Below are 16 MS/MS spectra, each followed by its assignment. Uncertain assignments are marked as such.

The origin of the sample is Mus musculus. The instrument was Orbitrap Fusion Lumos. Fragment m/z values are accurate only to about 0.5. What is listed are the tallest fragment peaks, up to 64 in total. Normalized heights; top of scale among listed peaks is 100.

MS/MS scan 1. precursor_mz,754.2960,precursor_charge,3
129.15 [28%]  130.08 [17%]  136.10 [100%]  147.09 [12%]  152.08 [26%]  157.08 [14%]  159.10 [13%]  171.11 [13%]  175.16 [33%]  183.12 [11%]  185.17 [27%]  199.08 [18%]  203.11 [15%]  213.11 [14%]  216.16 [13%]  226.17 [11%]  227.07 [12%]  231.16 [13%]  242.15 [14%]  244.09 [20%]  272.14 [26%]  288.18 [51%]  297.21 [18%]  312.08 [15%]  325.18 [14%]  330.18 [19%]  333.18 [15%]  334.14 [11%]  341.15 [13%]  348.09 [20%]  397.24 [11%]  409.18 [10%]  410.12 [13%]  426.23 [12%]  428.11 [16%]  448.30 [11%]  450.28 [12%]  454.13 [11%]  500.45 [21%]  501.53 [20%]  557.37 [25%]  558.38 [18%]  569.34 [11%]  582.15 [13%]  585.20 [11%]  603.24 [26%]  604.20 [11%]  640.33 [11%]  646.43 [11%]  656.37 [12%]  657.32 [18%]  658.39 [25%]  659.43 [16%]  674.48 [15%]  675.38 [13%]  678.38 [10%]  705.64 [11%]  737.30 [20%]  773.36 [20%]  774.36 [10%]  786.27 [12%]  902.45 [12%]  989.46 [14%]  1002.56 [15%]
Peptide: none found

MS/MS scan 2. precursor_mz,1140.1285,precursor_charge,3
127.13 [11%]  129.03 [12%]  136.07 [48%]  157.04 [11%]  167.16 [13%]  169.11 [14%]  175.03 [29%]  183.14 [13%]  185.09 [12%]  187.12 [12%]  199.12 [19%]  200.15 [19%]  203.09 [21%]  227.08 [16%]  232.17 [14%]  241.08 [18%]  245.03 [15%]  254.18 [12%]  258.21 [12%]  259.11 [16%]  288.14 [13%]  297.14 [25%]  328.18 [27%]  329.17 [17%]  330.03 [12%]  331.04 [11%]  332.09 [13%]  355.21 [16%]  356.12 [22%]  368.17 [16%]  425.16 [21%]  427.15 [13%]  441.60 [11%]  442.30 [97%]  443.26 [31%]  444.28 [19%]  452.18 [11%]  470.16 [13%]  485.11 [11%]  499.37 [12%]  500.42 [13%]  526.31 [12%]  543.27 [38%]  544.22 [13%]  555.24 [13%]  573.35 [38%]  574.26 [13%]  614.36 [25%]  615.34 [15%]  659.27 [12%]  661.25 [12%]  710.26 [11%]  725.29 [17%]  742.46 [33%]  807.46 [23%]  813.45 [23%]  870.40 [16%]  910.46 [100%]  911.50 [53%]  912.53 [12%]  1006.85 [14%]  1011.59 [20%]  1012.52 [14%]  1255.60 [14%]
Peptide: unidentified

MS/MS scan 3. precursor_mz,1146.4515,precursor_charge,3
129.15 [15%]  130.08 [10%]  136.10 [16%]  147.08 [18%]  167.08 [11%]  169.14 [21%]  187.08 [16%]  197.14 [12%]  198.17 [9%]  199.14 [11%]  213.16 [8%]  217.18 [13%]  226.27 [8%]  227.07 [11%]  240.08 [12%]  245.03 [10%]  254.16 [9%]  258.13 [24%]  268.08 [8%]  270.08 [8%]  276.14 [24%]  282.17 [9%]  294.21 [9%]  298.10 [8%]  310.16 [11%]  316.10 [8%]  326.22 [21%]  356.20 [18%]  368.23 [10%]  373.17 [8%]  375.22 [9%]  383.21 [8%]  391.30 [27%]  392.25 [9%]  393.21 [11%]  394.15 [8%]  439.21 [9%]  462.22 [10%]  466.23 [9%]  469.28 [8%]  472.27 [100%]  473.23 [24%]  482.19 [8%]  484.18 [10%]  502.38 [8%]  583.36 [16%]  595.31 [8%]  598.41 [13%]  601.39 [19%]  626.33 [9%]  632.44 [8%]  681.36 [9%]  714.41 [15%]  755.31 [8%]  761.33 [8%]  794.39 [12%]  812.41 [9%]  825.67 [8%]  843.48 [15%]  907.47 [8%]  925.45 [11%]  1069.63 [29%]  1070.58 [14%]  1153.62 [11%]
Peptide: not identified

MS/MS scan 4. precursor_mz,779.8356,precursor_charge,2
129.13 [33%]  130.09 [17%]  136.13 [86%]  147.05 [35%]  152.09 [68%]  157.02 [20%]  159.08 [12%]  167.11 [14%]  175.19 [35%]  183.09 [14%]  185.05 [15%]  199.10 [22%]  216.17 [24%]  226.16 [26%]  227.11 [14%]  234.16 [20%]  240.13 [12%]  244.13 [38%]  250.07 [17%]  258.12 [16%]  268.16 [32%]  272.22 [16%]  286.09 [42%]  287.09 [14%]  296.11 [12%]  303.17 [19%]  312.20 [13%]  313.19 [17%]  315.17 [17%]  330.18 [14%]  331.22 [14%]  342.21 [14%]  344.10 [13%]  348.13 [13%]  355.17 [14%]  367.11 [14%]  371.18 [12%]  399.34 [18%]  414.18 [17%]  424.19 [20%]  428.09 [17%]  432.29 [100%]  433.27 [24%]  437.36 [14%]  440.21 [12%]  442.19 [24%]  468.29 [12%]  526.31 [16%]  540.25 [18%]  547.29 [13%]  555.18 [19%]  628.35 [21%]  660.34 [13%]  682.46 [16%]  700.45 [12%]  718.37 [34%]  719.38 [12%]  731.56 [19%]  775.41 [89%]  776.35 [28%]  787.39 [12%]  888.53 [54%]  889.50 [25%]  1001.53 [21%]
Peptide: SSS(+79.97)SEILGGNDPTSK [50%] or SS(+79.97)SSEILGGNDPTSK [25%] or S(+79.97)SSSEILGGNDPTSK [15%] or SSSS(+79.97)EILGGNDPTSK [10%]
From protein: X-linked retinitis pigmentosa GTPase regulator (Rpgr, Q9R0X5)
Annotation for the first candidate:
432.29,y4
775.41,y8
888.53,y9
244.13,b3-H3PO4
147.05,y1 or a2
175.19,b2
718.37,y7
129.13,y1-H2O
776.35,y8 M+1
889.50,y9 M+1
216.17,y2-H2O
433.27,y4 M+1
1001.53,y10
234.16,y2
157.02,b2-H2O
540.25,b5-H2O
342.21,b3
547.29,y5
719.38,y7 M+1

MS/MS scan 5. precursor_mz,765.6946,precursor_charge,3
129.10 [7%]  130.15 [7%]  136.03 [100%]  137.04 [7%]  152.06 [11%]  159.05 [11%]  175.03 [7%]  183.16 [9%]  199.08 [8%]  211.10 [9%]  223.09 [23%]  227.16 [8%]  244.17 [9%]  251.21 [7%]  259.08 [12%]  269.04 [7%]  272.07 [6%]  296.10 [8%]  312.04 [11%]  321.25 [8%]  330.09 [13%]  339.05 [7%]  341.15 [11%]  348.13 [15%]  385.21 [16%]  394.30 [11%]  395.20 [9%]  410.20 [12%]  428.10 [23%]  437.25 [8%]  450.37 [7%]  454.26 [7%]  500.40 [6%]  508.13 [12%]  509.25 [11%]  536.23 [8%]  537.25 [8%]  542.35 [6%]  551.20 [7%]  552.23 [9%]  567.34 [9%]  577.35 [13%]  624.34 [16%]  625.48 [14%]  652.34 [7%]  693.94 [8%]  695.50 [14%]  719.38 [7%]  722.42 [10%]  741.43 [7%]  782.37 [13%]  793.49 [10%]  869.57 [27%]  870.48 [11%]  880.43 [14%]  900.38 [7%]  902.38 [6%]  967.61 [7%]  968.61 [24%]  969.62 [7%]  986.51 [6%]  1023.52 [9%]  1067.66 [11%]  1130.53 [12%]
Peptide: SYSTSS(+79.97)PINIVVSSAGLS(+79.97)PIR [35%] or SYS(+79.97)TSSPINIVVSSAGLS(+79.97)PIR [20%] or SYST(+79.97)SSPINIVVSSAGLS(+79.97)PIR [20%] or SYSTS(+79.97)SPINIVVSSAGLS(+79.97)PIR [15%]
From protein: Catenin delta-2 (Ctnnd2, O35927)
Annotation for the first candidate:
136.03,imm(Y)
869.57,y9-H3PO4
968.61,y10-H3PO4
223.09,a2
624.34,y6-H3PO4
385.21,y3
695.50,y7-H3PO4
880.43,y8
782.37,y8-H3PO4
508.13,b5-H2O
1130.53,b10
870.48,y9-H3PO4 M+1
1067.66,y11-H3PO4
793.49,y7
722.42,y6
567.34,y5-H3PO4
552.23,y4
251.21,b2
969.62,y10-H3PO4 M+1
175.03,y1
454.26,y4-H3PO4
967.61,y9

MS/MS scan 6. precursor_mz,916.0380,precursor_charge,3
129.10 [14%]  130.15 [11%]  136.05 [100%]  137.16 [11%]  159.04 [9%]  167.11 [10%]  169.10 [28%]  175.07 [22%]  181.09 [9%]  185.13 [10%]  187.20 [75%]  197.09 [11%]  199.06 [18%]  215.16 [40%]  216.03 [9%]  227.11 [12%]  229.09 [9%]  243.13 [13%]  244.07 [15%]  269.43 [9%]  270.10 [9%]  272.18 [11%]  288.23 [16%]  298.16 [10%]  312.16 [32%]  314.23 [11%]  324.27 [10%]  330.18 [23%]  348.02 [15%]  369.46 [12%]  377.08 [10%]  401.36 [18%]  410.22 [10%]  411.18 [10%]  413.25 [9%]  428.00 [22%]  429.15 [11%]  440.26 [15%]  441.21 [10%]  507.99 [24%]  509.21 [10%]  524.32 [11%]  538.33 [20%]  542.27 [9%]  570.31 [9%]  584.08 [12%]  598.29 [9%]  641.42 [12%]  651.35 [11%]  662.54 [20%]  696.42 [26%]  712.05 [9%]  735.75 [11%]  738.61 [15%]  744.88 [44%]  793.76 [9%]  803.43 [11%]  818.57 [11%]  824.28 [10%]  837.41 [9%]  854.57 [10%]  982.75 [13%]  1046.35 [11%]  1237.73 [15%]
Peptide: TLEPVDTEEDS(+79.97)DAS(+79.97)DEDSLHLLR [50%] or TLEPVDT(+79.97)EEDSDAS(+79.97)DEDSLHLLR [40%]
From protein: Periodic tryptophan protein 2 homolog (Pwp2, Q8BU03)
Annotation for the first candidate:
187.20,a2
215.16,b2
175.07,y1
538.33,y4
401.36,y3
288.23,y2
1237.73,b22-H3PO4++ or y11-H3PO4
738.61,y6
982.75,y8
197.09,b2-H2O
1046.35,y17++
651.35,y5

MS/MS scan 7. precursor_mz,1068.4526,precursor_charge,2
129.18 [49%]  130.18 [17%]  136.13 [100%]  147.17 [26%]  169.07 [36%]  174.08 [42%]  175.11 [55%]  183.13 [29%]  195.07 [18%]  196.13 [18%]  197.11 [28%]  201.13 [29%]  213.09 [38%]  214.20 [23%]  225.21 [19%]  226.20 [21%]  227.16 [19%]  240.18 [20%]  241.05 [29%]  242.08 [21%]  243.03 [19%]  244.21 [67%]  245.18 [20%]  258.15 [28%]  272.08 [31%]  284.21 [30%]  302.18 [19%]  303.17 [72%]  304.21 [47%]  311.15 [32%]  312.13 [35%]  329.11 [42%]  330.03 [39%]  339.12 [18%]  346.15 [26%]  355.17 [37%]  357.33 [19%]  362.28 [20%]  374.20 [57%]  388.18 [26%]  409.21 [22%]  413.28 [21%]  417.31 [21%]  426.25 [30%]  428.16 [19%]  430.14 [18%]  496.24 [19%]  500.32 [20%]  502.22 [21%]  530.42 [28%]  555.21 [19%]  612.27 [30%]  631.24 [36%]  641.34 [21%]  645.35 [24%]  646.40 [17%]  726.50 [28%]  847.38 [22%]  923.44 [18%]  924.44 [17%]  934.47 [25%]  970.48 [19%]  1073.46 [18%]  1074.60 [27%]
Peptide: QLSFSEDS(+79.97)DLSSDDILER [60%] or QLSFS(+79.97)EDSDLSSDDILER [30%]
From protein: [F-actin]-monooxygenase MICAL3 (Mical3, Q8CJ19)
Annotation for the first candidate:
175.11,y1
329.11,b3
312.13,b3-NH3
311.15,b3-H2O
530.42,y4
934.47,y8
645.35,y5
847.38,y7
417.31,y3
225.21,b2-NH3

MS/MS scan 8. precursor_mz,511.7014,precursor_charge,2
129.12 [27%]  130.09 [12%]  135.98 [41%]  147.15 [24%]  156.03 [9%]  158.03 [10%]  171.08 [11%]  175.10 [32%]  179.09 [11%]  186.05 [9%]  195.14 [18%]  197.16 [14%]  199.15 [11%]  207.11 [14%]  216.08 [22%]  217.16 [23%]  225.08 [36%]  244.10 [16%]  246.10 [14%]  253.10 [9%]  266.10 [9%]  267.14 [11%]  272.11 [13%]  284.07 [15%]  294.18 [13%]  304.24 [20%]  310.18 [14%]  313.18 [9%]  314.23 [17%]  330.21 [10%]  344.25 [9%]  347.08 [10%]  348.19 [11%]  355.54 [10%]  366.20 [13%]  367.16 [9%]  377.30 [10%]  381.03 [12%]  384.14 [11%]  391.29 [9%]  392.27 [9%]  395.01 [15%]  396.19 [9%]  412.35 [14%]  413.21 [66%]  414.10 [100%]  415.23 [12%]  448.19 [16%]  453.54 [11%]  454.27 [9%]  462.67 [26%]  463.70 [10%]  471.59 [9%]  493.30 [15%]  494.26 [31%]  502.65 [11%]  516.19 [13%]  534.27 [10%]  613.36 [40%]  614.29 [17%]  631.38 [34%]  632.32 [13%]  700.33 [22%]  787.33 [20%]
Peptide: HSS(+79.97)PTEER [95%]
Modified residues: phosphorylation on S3 | Monoisotopic mass: 1021.3866 Da | Intensity explained: 22% | From protein: Mitogen-activated protein kinase kinase kinase 4 (Map3k4, O08648)
Annotation:
225.08,b2
631.38,y5
175.10,y1
700.33,y6-H3PO4
787.33,y7-H3PO4
304.24,y2
207.11,b2-H2O
197.16,a2
294.18,b3-H3PO4
632.32,y5 M+1
502.65,parent-H2O++
534.27,y4
391.29,b4-H3PO4

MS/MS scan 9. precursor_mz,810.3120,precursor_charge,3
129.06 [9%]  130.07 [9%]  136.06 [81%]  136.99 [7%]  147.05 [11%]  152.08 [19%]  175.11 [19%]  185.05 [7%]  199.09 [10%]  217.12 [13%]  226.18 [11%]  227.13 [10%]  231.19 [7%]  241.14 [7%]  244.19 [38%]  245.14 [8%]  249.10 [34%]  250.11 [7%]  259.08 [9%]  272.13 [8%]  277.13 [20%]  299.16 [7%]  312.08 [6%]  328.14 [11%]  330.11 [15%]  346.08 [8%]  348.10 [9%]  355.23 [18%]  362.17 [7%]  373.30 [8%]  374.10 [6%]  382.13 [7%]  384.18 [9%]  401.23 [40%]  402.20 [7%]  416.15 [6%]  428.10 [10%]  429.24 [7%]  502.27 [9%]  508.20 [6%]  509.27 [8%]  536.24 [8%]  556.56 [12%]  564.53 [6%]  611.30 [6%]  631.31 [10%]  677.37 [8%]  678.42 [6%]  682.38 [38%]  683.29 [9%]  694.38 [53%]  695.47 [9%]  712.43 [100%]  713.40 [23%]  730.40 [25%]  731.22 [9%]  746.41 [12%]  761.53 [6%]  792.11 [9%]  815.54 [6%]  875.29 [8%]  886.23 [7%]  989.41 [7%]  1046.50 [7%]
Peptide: IYYSEETS(+79.97)SDQGNEDEEEPK [30%] or IYYS(+79.97)EETSSDQGNEDEEEPK [30%] or IYYSEETSS(+79.97)DQGNEDEEEPK [25%] or IYYSEET(+79.97)SSDQGNEDEEEPK [10%]
From protein: 1-phosphatidylinositol 4,5-bisphosphate phosphodiesterase gamma-1 (Plcg1, Q62077)
Annotation for the first candidate:
136.06,imm(Y)
244.19,y2
249.10,a2
277.13,b2
355.23,y3-H2O
746.41,y6
226.18,y2-H2O
147.05,y1
631.31,y5
259.08,b2-H2O
129.06,y1-H2O
502.27,y4
875.29,y7
509.27,b4-H2O
373.30,y3
1046.50,y9
989.41,y8

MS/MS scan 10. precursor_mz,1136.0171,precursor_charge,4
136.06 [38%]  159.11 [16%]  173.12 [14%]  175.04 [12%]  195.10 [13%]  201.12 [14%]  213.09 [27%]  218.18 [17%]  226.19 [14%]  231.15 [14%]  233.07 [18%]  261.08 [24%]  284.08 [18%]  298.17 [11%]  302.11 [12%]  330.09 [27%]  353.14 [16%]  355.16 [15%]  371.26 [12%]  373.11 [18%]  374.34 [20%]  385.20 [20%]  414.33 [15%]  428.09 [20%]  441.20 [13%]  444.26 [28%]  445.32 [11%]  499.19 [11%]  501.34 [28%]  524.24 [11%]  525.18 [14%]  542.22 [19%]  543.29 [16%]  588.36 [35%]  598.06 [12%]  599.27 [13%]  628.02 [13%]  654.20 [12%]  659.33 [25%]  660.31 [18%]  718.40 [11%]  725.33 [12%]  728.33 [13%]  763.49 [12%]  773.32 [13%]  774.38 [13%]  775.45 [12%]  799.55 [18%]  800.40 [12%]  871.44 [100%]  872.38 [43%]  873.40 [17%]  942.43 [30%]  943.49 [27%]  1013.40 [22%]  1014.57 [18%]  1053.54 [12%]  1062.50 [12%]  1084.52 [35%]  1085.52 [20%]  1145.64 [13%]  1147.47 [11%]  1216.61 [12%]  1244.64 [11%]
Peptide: none found

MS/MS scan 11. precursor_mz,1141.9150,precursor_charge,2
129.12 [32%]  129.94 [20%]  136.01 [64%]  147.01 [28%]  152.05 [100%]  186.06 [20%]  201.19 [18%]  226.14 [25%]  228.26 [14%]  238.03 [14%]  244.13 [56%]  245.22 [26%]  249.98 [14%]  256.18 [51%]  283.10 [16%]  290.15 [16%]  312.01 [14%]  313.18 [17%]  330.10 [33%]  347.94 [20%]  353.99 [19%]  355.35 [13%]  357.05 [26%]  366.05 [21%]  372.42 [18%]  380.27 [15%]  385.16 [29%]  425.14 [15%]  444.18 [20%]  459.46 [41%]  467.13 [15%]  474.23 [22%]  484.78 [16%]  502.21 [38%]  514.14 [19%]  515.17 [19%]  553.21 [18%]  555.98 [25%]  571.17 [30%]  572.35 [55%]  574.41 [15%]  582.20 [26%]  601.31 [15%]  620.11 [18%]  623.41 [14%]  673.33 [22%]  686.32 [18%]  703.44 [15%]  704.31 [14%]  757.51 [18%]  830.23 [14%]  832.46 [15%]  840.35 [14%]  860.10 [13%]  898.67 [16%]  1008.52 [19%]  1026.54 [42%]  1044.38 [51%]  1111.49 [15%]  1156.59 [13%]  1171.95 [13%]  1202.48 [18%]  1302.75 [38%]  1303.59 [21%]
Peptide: S(+79.97)DAEEDGVTGS(+79.97)QDEEDSKPK [85%] or S(+79.97)DAEEDGVT(+79.97)GSQDEEDSKPK [10%]
Modified residues: phosphorylation on S1 and phosphorylation on S11 | Monoisotopic mass: 2281.8149 Da | Intensity explained: 30% | From protein: Calnexin (Canx, P35564)
Annotation for the first candidate:
244.13,y2
256.18,b3-H3PO4
459.46,y4
1302.75,y12-H3PO4
129.12,y1-H2O
385.16,b4-H3PO4
147.01,y1
226.14,y2-H2O
1303.59,y12-H3PO4 M+1
514.14,b5-H3PO4
353.99,b3
372.42,y3
686.32,b7-H3PO4 or y6-NH3
283.10,b2
703.44,y6
832.46,y7
574.41,y5
601.31,y11-H3PO4++

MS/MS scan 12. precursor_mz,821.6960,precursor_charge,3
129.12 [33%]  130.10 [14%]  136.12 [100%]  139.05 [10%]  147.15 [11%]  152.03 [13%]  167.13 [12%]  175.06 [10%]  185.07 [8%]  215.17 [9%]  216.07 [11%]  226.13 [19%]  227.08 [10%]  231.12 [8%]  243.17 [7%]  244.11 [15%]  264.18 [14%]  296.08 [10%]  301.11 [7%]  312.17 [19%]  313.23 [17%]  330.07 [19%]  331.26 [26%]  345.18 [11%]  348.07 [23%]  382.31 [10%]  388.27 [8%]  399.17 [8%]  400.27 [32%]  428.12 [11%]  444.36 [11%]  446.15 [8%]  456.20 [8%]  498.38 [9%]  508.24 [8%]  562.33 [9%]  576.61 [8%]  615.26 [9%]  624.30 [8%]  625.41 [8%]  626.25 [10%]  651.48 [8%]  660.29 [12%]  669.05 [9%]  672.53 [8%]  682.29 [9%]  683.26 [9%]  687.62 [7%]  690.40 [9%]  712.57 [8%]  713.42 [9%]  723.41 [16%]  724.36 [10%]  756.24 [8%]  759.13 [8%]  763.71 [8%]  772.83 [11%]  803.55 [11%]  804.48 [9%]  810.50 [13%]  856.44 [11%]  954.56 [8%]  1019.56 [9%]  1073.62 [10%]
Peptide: unidentified

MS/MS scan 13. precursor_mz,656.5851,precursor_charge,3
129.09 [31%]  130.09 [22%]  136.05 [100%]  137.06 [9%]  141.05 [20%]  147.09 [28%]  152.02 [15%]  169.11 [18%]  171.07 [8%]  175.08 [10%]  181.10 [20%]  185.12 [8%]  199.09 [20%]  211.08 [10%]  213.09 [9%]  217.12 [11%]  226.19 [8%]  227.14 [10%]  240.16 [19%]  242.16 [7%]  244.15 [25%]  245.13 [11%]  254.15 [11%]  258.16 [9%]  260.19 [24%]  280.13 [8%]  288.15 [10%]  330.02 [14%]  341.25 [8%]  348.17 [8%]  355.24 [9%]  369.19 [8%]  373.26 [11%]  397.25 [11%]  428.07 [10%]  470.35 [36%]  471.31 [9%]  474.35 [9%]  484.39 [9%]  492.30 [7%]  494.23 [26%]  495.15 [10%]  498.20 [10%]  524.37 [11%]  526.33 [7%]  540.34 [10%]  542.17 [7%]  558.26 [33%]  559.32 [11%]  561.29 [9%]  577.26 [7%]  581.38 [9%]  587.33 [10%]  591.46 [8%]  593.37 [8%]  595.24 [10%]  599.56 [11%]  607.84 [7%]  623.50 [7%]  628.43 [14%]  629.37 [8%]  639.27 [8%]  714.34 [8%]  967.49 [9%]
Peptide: KESESEDS(+79.97)S(+79.97)DDEPLIK [45%] or KESES(+79.97)EDSS(+79.97)DDEPLIK [15%] or KESES(+79.97)EDS(+79.97)SDDEPLIK [15%] or KES(+79.97)ESEDS(+79.97)SDDEPLIK [5%]
From protein: Protein DEK (Dek, Q7TNV0)
Annotation for the first candidate:
470.35,y4
129.09,y1-H2O
147.09,y1
260.19,y2
240.16,b2-H2O
373.26,y3
471.31,y4 M+1
258.16,b2
581.38,y5-H2O
474.35,b4
355.24,y3-H2O
561.29,b5
714.34,y6
242.16,y2-H2O

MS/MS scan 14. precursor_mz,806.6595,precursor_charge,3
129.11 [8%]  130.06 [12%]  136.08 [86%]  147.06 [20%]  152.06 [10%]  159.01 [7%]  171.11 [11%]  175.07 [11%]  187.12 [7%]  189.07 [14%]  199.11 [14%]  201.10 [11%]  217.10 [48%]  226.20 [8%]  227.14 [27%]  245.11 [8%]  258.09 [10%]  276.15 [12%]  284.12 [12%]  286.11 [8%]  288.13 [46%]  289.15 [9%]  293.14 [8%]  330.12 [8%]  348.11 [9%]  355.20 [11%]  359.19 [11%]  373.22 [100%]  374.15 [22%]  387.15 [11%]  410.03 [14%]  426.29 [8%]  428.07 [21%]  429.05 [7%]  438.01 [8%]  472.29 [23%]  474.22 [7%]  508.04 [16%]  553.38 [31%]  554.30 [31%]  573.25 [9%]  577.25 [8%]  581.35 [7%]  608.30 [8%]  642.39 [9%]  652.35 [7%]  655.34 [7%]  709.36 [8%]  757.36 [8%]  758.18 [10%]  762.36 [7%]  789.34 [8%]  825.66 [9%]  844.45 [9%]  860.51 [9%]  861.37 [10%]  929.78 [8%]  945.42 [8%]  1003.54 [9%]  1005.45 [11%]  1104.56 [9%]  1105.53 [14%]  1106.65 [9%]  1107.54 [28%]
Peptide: SEAVGPEPGS(+79.97)S(+79.97)GEETSDAVVPEK [65%] or SEAVGPEPGS(+79.97)SGEET(+79.97)SDAVVPEK [10%] or SEAVGPEPGSSGEET(+79.97)S(+79.97)DAVVPEK [10%] or SEAVGPEPGSS(+79.97)GEET(+79.97)SDAVVPEK [10%]
From protein: Protein FAM13C (Fam13c, Q9DBR2)
Annotation for the first candidate:
373.22,y3
217.10,b2
288.13,b3
553.38,y5-H2O
472.29,y4
374.15,y3 M+1
147.06,y1
189.07,a2
199.11,b2-H2O
276.15,y2
130.06,y1-NH3
387.15,b4
359.19,a4
355.20,y3-H2O
642.39,y6
844.45,y8
757.36,y7
129.11,y1-H2O
426.29,b5-H2O
945.42,y9
608.30,b12++
286.11,y5++
187.12,y3++
652.35,b7-H2O

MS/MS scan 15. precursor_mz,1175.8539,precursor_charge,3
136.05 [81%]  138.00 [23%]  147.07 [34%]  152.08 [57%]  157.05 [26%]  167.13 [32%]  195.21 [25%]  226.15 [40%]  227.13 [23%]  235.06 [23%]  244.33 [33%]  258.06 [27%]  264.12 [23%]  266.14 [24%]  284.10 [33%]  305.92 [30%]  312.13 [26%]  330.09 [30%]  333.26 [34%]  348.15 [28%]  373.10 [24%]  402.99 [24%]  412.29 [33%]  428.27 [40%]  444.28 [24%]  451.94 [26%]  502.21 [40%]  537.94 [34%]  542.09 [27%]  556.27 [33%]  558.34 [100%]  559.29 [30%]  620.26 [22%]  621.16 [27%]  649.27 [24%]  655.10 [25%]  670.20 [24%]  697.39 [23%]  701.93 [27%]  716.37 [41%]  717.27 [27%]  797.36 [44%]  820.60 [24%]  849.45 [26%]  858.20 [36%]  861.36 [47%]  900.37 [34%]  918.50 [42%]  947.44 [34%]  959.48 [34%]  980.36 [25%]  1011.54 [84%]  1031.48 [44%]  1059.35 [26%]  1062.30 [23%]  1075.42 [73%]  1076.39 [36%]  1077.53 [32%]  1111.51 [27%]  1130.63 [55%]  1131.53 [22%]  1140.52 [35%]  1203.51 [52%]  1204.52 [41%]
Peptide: none found

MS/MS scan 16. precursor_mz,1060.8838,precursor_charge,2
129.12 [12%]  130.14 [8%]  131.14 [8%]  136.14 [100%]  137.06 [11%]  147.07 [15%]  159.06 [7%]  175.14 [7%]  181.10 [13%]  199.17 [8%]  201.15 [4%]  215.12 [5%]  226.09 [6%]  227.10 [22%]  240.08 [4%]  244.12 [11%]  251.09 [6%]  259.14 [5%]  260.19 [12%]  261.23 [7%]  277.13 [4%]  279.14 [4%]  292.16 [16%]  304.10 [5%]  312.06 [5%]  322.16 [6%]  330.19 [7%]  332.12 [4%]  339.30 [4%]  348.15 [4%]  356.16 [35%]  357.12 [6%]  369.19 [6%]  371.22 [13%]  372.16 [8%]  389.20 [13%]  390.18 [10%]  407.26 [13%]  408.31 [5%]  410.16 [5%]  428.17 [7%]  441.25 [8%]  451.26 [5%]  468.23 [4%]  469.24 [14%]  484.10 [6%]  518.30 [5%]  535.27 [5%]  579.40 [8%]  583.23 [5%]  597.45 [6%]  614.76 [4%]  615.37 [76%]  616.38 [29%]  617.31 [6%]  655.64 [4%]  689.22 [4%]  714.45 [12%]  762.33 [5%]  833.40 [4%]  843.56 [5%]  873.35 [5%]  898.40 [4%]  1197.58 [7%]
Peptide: SAYQDYDS(+79.97)DS(+79.97)DVPEELK [60%] or SAYQDY(+79.97)DSDS(+79.97)DVPEELK [25%] or SAYQDY(+79.97)DS(+79.97)DSDVPEELK [5%]
From protein: Syndetin (Vps50, Q8CI71)
Annotation for the first candidate:
136.14,imm(Y)
615.37,y5
616.38,y5 M+1
147.07,y1
371.22,y3-H2O
389.20,y3
260.19,y2
714.45,y6
129.12,y1-H2O
159.06,b2
322.16,b3
518.30,y4
304.10,b3-H2O
898.40,y8-H3PO4